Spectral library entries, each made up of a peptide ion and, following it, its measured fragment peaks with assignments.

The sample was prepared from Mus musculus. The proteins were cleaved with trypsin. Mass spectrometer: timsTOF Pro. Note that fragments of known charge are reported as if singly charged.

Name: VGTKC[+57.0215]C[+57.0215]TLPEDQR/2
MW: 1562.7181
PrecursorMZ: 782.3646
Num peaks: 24
368.23 22 b4-H2O
386.24 10 b4
418.20 17 y3
528.26 11 b5-H2O
546.26 52 b5
627.27 23 y5-NH3
644.30 270 y5
663.29 11
706.30 24 b6
757.38 68 y6
807.35 32 b7
858.43 79 y7
902.42 26 b8-H2O
920.43 97 b8
1018.46 105 y8
1178.49 135 y9
1261.55 35 b11
1306.58 82 y10
1389.62 15 b12
1407.64 60 y11
1464.65 85 y12
1472.71 12
1545.71 106
1563.72 999 precursor
Conf.: almost certain, 99%

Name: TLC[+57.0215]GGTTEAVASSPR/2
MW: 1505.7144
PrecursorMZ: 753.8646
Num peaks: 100
228.13 42
256.13 28
261.12 49
289.16 51
299.09 48
301.09 32
313.12 37
340.14 36
342.17 38
355.15 34
360.20 69
368.23 35
371.19 43
375.17 65 b3
376.12 58
389.17 54 int GTTE
429.20 40 y4-NH3
432.15 54
432.19 28 b4
445.18 55
454.21 59
456.21 45
461.16 54
490.76 59
491.22 106
491.26 74
499.25 203
509.23 137
517.27 354 y5
519.28 52
527.25 256
541.29 39
550.30 47
570.19 54
582.76 64
616.33 138 y6
617.32 48
624.29 43
629.29 106
637.13 61
638.30 62
646.80 129 y13²⁺
651.32 47
659.24 87
687.38 389 y7
722.83 55
733.95 50
736.34 41
736.87 39
743.79 41
745.87 121
746.40 46
755.82 63
776.32 58
787.35 41
795.36 57
799.42 39
806.39 31
816.42 250 y8
827.45 68
828.37 36
829.36 30
885.06 42
890.45 103
892.38 27
899.96 33
904.89 47
909.37 141
918.48 79
934.39 39
963.54 62
964.51 39
965.53 30
981.53 195
982.52 233
990.49 76
1018.51 132 y10
1019.48 41
1023.45 113
1045.53 52
1050.49 30
1075.54 173 y11
1078.54 30
1081.57 29
1102.56 35
1131.57 126
1133.56 214
1138.61 48
1138.99 28
1251.64 325
1251.65 122
1253.65 80
1292.58 271 y13
1294.59 127
1338.66 48
1338.68 62
1488.76 360
1505.65 403
1506.76 999
1833.92 224
Conf.: almost certain, 99%

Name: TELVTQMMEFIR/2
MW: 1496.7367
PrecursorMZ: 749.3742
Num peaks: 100
203.10 45
219.13 41
231.09 74
254.14 47
258.14 34
262.10 22
277.12 38 int EF
299.17 33
305.16 38
311.17 30
325.15 47
330.16 24
332.16 44
344.18 213 b3
354.20 34
380.22 35
398.23 41
408.14 54
409.21 52
418.25 43 y3-NH3
425.24 47 b4-H2O
427.23 49
433.17 43
435.26 41
443.27 78
471.24 38
493.28 48
500.22 48
519.25 43 y8-H2O²⁺
519.73 56
523.29 45
537.22 35
539.20 40 int MMEF
555.27 57
564.31 72 y4
565.32 106
582.80 34
600.82 36
615.38 30
623.35 49
626.35 48
635.83 41
635.88 41
643.60 62
681.37 38
686.89 48
695.35 200 y5
695.89 50
699.31 38
712.08 52
725.24 34
727.16 35
751.40 30
751.86 55
774.24 30
781.46 29
802.41 27
802.46 32
804.40 28
815.41 30
826.39 319 y6
843.36 36
853.00 50
853.21 52
865.38 31
875.36 30
879.44 32
892.50 31
895.81 35
896.50 45
937.42 108 y7-NH3
946.53 56
954.46 180 y7
955.45 70
956.45 84
974.50 43
1015.55 37
1038.48 37 y8-NH3
1041.48 22
1042.61 29
1048.51 26
1051.60 25
1055.50 999 y8
1063.54 24
1074.60 26
1086.50 32
1107.18 29
1125.62 36
1128.31 37
1138.55 58
1140.65 26
1154.57 78 y9
1157.56 26
1191.67 25
1250.58 33
1267.66 82 y10
1269.65 30
1274.62 22
1349.78 22
1402.85 24
Conf.: almost certain, 99%